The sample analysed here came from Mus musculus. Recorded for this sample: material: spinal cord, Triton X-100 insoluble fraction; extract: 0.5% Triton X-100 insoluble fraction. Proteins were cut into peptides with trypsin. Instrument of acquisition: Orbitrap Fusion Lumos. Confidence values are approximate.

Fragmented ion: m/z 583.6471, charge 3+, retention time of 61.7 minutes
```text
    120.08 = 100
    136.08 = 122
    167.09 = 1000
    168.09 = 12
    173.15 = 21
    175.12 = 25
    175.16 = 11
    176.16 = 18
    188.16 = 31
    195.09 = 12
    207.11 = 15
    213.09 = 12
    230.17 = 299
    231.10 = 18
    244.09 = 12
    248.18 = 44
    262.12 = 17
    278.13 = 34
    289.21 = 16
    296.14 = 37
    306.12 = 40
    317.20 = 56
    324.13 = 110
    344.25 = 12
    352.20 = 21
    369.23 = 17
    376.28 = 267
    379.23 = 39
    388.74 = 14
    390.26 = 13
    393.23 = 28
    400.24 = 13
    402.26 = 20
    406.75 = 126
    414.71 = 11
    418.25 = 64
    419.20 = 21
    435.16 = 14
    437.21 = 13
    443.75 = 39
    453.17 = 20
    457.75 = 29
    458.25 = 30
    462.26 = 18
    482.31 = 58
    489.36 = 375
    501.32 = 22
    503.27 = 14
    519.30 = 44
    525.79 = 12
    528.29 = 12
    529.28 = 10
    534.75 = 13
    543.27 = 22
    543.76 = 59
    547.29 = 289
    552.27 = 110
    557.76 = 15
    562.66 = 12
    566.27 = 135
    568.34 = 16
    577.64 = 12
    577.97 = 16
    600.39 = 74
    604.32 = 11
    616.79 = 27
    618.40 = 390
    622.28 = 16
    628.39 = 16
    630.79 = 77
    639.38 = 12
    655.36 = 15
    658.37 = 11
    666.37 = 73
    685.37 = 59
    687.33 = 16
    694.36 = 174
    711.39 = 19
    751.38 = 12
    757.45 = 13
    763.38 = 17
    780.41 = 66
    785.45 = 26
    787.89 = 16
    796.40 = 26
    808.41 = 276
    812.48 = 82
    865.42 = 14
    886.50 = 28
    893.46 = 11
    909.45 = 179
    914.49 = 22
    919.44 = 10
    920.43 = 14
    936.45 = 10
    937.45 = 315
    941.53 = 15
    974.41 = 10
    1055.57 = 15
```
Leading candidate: (tmt)-STEFNEH(cam)ELK(tmt)
Estimated confidence: 90%
Explained intensity: 63% | Bond coverage: 9 of 9 | Source protein: Visinin-like protein 1 (Vsnl1, P62761) | Location: 19-28 | Protein's organism: Mus musculus | Measured neutral mass: 1747.919 Da
Ion assignments:
  120.08 imm F
  213.09 int(TE-H2O)
  230.17 whole tag
  231.10 int(TE)
  244.09 int(NE)
  262.12 int(FN)
  289.21 a1
  296.14 int(EH(cam)-CO)
  306.12 int(EH(cam)-H2O)
  317.20 b1
  324.13 int(EH(cam))
  376.28 y1
  390.26 a2
  400.24 b2-H2O
  406.75 y4++
  418.25 b2
  419.20 int(H(cam)EL-H2O)
  435.16 int(EH(cam)E-H2O)
  437.21 int(H(cam)EL)
  453.17 int(EH(cam)E)
  462.26 y5-H2O++
  489.36 y2
  519.30 a3
  528.29 y6++
  529.28 b3-H2O
  547.29 b3
  557.76 b7-NH3++
  566.27 b7++
  577.64 prec-H2O+++
  577.97 prec-NH3+++
  600.39 y3-H2O
  618.40 y3
  622.28 b8-NH3++
  630.79 b8++
  666.37 a4
  687.33 b9++
  694.36 b4
  780.41 a5
  808.41 b5
  812.48 y4
  909.45 a6
  919.44 b6-H2O
  920.43 b6-NH3
  937.45 b6
  941.53 y5
  1055.57 y6